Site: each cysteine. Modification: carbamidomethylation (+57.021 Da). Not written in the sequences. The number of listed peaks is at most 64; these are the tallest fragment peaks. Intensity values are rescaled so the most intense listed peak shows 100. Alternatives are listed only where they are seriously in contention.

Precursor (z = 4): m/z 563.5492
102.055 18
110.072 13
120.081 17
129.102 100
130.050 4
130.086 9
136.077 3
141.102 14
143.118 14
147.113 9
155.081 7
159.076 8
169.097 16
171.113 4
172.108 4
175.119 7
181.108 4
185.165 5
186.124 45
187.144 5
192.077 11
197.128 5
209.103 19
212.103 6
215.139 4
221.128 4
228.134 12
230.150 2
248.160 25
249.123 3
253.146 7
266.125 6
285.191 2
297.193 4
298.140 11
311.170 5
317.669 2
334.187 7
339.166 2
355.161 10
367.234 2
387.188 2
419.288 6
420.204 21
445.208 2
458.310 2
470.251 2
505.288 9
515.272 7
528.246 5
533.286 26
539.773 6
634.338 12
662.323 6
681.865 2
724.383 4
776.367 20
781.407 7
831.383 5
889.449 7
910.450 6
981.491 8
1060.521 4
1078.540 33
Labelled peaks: 634.338 is y6; 317.669 is y6(2+); 781.407 is y7 +F; 910.450 is y8 +E; 981.491 is y9 +A; 1078.540 is y10 +P; 539.773 is y10(2+); 681.865 is y13(2+) +VGK; 209.103 is b2 +AH; 266.125 is b3 +G; 533.286 is b6 +PGL; 662.323 is b7 +E; 776.367 is b9 +GG; 889.449 is b10 +L; 186.124 is y2-H2O; 1060.521 is y10-H2O; 515.272 is b6-H2O; 181.108 is a2; 505.288 is a6; 212.103 is int(GPG); 228.134 is int(GGL); 285.191 is int(VGK); 297.193 is int(KPA); 298.140 is int(PAE); 445.208 is int(PAEF); 102.055 is imm E; 110.072 is imm H; 120.081 is imm F
First choice: AHGPGLEGGLVGKPAEFTIDTKG
Confidence in the match: 0.99
Modified residues: none
Formula: C100H159N27O32
Theoretical neutral mass: 2250.1644 Da
Protein's organism: Homo sapiens
Precursor neutral mass: 2250.168 Da
Order not shown by the fragments: A1-H2, P4-L6, V11-K13, T18-G23

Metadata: Species: Homo sapiens. The sample: strain: HUVEC (primary human umbilical vein endothelial cells); material: endothelial cells; extract: cytoplasmic protein fraction; treatment: untreated control; method: Q Exactive, data-dependent acquisition, label-free. These are HCD spectra.